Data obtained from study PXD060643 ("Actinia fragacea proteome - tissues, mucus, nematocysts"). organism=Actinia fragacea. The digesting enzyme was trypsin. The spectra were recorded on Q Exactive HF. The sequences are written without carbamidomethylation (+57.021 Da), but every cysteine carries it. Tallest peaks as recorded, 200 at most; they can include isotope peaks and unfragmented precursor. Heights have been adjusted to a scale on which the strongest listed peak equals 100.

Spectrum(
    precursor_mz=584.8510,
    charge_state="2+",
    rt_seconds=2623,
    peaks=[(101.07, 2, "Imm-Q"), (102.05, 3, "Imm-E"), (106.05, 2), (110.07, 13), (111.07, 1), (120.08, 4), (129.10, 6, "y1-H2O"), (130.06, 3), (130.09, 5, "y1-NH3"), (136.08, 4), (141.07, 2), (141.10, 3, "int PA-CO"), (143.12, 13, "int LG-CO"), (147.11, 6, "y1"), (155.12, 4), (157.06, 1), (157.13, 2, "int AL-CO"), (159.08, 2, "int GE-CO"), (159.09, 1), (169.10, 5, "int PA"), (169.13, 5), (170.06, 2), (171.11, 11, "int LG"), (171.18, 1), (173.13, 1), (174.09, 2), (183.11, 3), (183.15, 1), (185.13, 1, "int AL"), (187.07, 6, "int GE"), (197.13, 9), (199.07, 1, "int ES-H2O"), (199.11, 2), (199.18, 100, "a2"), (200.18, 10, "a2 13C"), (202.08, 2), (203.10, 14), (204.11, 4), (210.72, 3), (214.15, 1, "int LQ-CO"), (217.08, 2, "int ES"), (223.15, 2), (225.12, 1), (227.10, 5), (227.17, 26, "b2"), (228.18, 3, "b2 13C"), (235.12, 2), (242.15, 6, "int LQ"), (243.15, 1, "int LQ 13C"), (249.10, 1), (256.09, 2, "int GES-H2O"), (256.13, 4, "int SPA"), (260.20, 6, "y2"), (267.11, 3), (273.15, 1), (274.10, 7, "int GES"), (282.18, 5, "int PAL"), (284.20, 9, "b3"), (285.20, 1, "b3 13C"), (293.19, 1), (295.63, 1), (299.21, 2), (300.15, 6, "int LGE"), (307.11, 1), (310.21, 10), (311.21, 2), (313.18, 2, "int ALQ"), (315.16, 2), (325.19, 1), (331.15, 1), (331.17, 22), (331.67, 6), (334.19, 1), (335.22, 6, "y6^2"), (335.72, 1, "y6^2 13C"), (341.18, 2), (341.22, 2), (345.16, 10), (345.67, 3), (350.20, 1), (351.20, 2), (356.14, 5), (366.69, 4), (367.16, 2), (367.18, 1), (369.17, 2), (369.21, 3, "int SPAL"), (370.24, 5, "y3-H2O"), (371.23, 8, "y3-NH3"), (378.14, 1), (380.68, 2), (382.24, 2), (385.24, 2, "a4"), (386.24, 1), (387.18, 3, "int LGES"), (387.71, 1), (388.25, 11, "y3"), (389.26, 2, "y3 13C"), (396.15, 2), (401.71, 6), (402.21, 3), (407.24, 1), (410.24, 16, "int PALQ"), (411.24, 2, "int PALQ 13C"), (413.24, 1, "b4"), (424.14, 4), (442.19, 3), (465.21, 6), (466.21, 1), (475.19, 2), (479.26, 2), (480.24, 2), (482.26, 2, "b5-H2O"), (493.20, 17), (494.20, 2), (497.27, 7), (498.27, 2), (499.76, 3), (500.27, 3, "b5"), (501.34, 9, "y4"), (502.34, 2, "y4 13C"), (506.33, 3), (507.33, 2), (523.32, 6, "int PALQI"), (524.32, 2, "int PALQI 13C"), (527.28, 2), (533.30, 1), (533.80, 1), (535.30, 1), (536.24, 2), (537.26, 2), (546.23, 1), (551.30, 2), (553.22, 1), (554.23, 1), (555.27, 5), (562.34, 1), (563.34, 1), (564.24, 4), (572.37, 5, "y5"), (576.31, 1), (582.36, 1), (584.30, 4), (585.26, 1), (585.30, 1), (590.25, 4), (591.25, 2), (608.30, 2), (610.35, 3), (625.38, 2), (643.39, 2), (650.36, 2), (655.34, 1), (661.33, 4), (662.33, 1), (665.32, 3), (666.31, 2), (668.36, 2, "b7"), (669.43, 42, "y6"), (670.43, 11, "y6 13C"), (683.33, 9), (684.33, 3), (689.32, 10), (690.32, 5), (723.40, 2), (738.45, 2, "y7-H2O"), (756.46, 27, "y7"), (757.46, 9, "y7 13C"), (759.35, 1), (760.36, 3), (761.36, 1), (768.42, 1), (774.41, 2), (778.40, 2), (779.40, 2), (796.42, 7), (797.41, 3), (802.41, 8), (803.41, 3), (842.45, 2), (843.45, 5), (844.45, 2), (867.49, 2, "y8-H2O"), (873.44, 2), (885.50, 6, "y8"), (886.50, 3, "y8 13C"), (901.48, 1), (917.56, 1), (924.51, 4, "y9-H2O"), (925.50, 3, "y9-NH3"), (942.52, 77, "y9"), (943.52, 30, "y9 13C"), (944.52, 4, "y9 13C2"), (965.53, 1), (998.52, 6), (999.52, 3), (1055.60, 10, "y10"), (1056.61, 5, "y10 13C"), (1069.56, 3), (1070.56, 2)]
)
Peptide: LLGESPALQIK - high
Mods: none
Calculated mass: 1167.6863 Da
Intensity explained: 58%
Protein: Tauropine dehydrogenase-like isoform X2 (LOC116298751, A0A6P8ID20)